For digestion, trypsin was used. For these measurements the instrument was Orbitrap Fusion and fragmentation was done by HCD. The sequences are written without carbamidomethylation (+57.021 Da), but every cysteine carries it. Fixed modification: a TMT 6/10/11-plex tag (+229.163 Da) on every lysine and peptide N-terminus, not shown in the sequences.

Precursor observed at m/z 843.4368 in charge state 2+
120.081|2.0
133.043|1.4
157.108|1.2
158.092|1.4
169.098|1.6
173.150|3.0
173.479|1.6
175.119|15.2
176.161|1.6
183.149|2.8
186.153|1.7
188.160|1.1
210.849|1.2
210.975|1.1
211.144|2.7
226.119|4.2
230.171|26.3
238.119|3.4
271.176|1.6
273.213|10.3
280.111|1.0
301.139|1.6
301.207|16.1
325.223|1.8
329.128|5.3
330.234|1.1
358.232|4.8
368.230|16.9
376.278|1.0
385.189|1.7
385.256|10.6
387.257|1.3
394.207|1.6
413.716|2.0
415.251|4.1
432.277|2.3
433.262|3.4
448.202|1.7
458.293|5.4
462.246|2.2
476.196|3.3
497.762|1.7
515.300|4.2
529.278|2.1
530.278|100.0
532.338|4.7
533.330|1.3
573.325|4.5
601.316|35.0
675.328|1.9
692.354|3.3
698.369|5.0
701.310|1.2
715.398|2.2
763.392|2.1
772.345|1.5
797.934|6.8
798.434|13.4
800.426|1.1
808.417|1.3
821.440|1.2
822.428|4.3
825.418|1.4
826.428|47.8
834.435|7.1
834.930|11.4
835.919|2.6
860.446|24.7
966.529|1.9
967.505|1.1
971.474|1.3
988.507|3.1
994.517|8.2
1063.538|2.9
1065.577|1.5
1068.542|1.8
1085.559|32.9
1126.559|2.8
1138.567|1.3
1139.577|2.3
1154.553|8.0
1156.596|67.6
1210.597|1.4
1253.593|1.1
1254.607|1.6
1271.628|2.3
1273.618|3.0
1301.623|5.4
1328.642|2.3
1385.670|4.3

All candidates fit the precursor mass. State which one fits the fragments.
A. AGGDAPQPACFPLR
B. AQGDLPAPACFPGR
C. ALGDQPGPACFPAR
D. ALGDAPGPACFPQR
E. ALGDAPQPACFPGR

A fits best. A count of matched b and y ions gives 21 for A, 6 for B, 3 for C, 4 for D and 4 for E.

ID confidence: almost certain, 99%
Peak annotations:
120.081: imm(F)
133.043: imm(C(cam))
157.108: y1-H2O+
158.092: y1-NH3+
169.098: int(AP)
175.119: y1+
183.149: int(PL-CO)
211.144: int(PL)
226.119: int(PQ)
230.171: whole tag
271.176: y2-NH3+
273.213: a1+
301.207: b1+
329.128: int(PAC)
330.234: a2+
358.232: b2+
368.230: y3-NH3+
385.256: y3+
387.257: a3+
394.207: int(APQP)
415.251: b3+
476.196: int(PACF)
515.300: y4-NH3+
530.278: b4+
601.316: b5+
675.328: y5-NH3+
692.354: y5+
698.369: b6+
701.310: int(PQPACF)
763.392: y6+
798.434: a7+
808.417: b7-H2O+
826.428: b7+
834.435: precursor-H2O++
834.930: precursor-NH3++
860.446: y7+
966.529: a9+
971.474: y8-NH3+
988.507: y8+
994.517: b9+
1068.542: y9-NH3+
1085.559: y9+
1126.559: a10+
1139.577: y10-NH3+
1154.553: b10+
1156.596: y10+
1254.607: y11-NH3+
1271.628: y11+
1273.618: a11+
1301.623: b11+
1328.642: y12+
1385.670: y13+